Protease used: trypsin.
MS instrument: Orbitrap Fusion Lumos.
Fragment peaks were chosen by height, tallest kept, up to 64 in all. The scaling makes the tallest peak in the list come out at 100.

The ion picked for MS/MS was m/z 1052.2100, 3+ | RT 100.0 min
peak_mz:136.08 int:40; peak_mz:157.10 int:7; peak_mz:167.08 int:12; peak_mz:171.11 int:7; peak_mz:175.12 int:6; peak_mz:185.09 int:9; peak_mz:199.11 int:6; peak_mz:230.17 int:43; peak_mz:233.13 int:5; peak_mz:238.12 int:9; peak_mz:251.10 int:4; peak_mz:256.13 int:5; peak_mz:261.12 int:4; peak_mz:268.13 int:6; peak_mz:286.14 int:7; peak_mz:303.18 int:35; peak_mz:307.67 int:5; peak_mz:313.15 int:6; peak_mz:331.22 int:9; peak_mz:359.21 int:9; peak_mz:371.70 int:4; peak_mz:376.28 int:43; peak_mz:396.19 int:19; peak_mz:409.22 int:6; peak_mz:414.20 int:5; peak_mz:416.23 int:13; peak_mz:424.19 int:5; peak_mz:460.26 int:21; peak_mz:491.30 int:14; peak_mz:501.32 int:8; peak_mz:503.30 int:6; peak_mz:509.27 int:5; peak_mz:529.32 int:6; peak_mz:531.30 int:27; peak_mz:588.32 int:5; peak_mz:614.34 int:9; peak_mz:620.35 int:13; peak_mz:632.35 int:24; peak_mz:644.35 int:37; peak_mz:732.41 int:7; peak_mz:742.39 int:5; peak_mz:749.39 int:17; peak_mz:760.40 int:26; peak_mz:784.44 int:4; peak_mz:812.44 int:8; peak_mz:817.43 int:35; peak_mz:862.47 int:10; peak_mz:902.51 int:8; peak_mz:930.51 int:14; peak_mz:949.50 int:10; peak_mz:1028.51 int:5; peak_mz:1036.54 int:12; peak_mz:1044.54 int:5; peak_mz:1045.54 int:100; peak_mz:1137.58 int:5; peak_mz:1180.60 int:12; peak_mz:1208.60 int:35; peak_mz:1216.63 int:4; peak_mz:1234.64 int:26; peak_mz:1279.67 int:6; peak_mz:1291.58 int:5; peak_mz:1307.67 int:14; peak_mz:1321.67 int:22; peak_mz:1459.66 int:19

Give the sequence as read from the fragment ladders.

Precursor m/z = 1052.2100, charge = 3+, neutral mass = 3153.608 Da.

y series, C-terminal residue first, counted from water plus a proton (19.018):
y1 376.28: +357.26 = K(+229.16)
y2 491.30: +115.02 = D
y3 620.35: +129.05 = E
y4 749.39: +129.04 = E
y5 862.47: +113.08 = L/I
y6 949.50: +87.03 = S
y7 1036.54: +87.04 = S
y8 1137.58: +101.04 = T
y9 1234.64: +97.06 = P
y10 1321.67: +87.03 = S
Difference between MH+ and the last y ion: 1832.95 = an unresolved gap

The b ions, taken from the N-terminus, build up from a proton (1.007):
b1 331.22: +330.21 = T with the terminal +229.16
b2 460.26: +129.04 = E
b3 531.30: +71.04 = A
b4 632.35: +101.05 = T
b5 760.40: +128.05 = Q
b6 817.43: +57.03 = G
b7 930.51: +113.08 = L/I
b8 1045.54: +115.03 = D
b9 1208.60: +163.06 = Y
b10 1307.67: +99.07 = V

From b 1307.67, y 1321.67 and the neutral mass: 526.28 = an unresolved gap

These steps get as far as [+229.1629]-TEATQGLDYV[526.28]SPTSSLEEDK[+229.1629], leaving the gaps open. Mass does not tell L from I, so L stands for either.

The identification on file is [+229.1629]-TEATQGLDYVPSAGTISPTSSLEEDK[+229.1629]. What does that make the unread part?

526.28 = PSAGTI (calculated 526.275)
Calculated mass 3153.597 Da; observed 3153.608 Da.

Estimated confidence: almost certain, 99%
Peaks accounted for:
376.28  y1
491.30  y2
620.35  y3
749.39  y4
862.47  y5
949.50  y6
1036.54  y7
1137.58  y8
1234.64  y9
1321.67  y10
331.22  b1
460.26  b2
531.30  b3
632.35  b4
760.40  b5
817.43  b6
930.51  b7
1045.54  b8
1208.60  b9
1307.67  b10
1216.63  y9-H2O
614.34  b4-H2O
742.39  b5-H2O
1028.51  b8-NH3
503.30  a3
732.41  a5
902.51  a7
1180.60  a9
1279.67  a10
157.10  int PS-CO
167.08  int PS-H2O
171.11  int GL
185.09  int PS
199.11  int PT
238.12  int PSA-H2O
256.13  int PSA
286.14  int GLD
313.15  int PSAG
414.20  int QGLD
136.08  imm Y
230.17  intact tag
Looks chimeric with: [+229.1629]-EGIDPAPYYWYTDQR, 2+, precursor 1052.01. Ions: y1 175.12, y2 303.18, b2 416.23, b3 529.32, b4 644.35, b6 812.44, y9 1291.58, y11 1459.66